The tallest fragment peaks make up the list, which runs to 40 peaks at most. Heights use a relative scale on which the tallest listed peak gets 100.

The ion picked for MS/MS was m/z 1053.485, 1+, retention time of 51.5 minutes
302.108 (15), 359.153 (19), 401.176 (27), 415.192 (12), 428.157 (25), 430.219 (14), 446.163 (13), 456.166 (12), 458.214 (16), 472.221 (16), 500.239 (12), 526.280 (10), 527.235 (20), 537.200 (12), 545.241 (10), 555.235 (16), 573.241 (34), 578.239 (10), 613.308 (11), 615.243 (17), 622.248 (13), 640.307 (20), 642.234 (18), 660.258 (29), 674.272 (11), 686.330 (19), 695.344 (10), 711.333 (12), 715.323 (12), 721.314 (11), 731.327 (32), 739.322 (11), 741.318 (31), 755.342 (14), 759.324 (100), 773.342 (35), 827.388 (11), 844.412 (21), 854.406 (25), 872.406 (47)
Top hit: GSDVVDWLY
Confidence in the match: 99%
Also possible: -
Theoretical neutral mass: 1052.4815 Da
Intensity explained: 53%
Observed mass: 1052.478 Da
Order not fixed by the main ion series: G1-V4
Peak identities: b4 359.153 | internal-VDW 401.176 | internal-DWL 415.192 | a5 430.219 | b5 458.214 | internal-VVDW 500.239 | b6-H2O 555.235 | b6 573.241 | y4-H2O 578.239 | y5 695.344 | a7 731.327 | b7-H2O 741.318 | b7 759.324 | a8 844.412 | b8-H2O 854.406 | b8 872.406

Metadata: The biological material was derived from Homo sapiens. Sample details: material: pleural effusion cells; clinical group: epithelioid malignant pleural mesothelioma; extract: HLA class I peptides (W6/32 immunoprecipitation). No protease digestion was performed before the peptides were measured. The spectra were recorded on Bruker Daltonics timsTOF series.